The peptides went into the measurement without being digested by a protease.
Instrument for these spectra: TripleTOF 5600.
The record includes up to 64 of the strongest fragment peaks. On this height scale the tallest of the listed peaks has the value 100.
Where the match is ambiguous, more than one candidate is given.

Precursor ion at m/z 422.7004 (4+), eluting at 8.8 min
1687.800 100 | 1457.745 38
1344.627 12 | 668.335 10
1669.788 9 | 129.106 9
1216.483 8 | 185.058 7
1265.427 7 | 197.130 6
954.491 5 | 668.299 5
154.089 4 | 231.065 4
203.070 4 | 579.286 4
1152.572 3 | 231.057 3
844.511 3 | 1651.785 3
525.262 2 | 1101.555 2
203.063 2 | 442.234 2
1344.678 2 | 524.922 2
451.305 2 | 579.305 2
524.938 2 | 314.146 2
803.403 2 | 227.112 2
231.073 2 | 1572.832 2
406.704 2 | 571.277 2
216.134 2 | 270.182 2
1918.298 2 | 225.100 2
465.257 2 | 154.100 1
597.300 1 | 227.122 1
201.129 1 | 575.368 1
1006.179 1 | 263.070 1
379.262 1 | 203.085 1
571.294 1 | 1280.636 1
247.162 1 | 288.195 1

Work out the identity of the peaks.
* 1687.800 = precursor
* 1457.745 = y13
* 668.335 = y6
* 954.491 = y9
* 231.065 = b2
* 579.286 = int(PKESH)
* 1152.572 = y11-CH4SO
* 525.262 = y14+++ isotope
* 1101.555 = y10
* 203.063 = a2
* 442.234 = y8++
* 1344.678 = y12
* 524.922 = y14+++
* 314.146 = y3
* 227.112 = y2
* 406.704 = precursor-CH4SO++++
* 571.277 = y5

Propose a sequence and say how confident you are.
DDLKDM[Oxidation]ASKPKESHA
Reliability: confident

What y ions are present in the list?
y2, y3, y5, y6, y8, y9, y10, y12, y13 and y14.

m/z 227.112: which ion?
m/z 227.112, ion y2, the last 2 residues (HA), charge 1+.

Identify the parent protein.
Cochlin (COCH, O43405), residues 507 to 521.

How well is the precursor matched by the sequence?
Expected m/z 422.7044; deviation -9.3 ppm.